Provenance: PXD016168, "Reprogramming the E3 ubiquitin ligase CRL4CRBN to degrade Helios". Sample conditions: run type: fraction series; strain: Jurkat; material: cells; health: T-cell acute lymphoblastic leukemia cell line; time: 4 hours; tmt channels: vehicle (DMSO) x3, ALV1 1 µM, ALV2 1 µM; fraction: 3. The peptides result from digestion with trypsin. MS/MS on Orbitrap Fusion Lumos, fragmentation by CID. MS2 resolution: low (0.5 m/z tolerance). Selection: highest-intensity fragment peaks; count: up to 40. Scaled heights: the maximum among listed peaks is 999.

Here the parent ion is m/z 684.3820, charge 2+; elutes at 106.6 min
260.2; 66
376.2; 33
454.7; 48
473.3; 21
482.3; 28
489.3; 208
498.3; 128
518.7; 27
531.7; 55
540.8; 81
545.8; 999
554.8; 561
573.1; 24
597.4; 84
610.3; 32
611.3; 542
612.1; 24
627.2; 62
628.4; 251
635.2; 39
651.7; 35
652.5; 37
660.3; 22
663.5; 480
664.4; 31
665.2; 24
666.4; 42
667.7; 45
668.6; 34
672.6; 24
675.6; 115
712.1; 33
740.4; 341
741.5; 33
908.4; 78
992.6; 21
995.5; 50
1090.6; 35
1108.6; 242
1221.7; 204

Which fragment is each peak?
  545.8 b(8)-H2O²⁺
  554.8 b(8)²⁺
  611.3 b(9)²⁺ or y(6)-NH3
  740.4 b(4)
  628.4 y(6)
  1108.6 b(8)
  489.3 b(7)-H2O²⁺
  1221.7 b(9)
  498.3 b(7)²⁺
  675.6 parent-H2O²⁺
  908.4 b(6)
  260.2 y(2)
  627.2 b(3)
  995.5 b(7)
  454.7 b(6)²⁺
  1090.6 b(8)-H2O
  610.3 y(6)-H2O

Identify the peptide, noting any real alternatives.
[+229.1629]-HEMLPASLIQ [high]

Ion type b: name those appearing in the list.
b3, b4, b6, b7, b8 and b9.

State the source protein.
6-phosphogluconate dehydrogenase, decarboxylating (PGD, P52209), residues 435 to 444.